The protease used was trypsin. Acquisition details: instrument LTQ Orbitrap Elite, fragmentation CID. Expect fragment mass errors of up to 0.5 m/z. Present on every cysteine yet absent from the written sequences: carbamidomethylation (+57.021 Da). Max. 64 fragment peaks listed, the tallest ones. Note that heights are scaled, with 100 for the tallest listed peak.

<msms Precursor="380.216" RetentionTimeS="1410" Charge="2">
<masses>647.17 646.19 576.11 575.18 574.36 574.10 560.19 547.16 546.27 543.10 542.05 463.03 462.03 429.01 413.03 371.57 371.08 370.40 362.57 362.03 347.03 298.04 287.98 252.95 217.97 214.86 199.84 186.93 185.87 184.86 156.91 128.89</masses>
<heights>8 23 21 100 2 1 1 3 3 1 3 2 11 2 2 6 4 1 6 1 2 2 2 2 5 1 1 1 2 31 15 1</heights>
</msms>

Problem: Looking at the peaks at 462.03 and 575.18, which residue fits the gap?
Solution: That is a gap of 113.15, so it matches leucine or isoleucine (L/I) (residue mass 113.08).

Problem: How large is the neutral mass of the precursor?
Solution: Mass (neutral) 758.417 Da, computed as (m/z − 1.00728) × 2.

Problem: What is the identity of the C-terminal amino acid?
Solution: It is lysine (K).

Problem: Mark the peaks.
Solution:
y2 +AK 217.97
y4 +DE 462.03
y5 +I 575.18
y6 +A 646.19
b2 +IA 184.86
b5 +IDE 542.05
a2 156.91
p-H2O 2+ 371.08
y4 13C 463.03
b5 13C 543.10
y5 13C 576.11
y6 13C 647.17

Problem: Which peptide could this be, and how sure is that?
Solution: IAIDEAK (very strong)

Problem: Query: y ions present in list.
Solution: y2, y4, y5 and y6.

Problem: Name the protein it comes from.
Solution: Small ribosomal subunit protein uS2 (rpsB, B5ZN83, Rhizobium leguminosarum), residues 172 to 178 (other genes whose proteins hold it: 1).

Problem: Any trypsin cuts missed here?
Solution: None were missed.

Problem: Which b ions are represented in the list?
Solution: b2 and b5.